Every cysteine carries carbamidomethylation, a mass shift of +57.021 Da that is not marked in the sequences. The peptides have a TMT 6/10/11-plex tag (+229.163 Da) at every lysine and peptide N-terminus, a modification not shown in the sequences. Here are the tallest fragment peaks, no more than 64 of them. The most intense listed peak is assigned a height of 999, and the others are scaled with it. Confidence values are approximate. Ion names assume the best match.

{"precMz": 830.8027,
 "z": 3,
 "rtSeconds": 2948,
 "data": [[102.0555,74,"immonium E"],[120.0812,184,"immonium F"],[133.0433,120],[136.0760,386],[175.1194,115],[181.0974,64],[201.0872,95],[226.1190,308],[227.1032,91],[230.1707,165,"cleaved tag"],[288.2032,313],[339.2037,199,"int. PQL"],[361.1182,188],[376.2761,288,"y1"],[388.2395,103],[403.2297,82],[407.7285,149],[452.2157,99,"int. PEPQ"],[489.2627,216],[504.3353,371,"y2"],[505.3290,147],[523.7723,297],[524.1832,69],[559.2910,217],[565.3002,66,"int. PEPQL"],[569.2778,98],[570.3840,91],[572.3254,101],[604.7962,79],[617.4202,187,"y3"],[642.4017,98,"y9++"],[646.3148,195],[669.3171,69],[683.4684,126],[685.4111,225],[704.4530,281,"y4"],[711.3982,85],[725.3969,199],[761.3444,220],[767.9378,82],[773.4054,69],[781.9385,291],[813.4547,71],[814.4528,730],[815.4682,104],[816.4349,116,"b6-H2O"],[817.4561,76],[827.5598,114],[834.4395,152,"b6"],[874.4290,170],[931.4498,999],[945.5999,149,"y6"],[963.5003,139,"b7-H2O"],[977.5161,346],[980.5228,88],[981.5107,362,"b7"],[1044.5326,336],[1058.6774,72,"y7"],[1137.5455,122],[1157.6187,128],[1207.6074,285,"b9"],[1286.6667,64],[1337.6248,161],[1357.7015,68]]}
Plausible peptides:
1. DISTSTFPEPQLLQSIQK (prob. 0.99)
PTMs: only the fixed ones
Molecular formula: C106[13C]8H186N24[15N]2O35
Calculated monoisotopic mass: 2489.3783 Da
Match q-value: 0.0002
Neutral mass: 2489.386 Da

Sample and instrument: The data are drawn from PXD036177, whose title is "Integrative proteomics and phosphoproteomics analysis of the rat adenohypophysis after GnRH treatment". Sample origin: Rattus norvegicus. Sample conditions: material: adenohypophysis; multiplexed conditions: negative control and GnRH (gonadorelin) treated. Peptides were produced with trypsin as the protease. MS instrument: Q Exactive HF | fragmentation: HCD.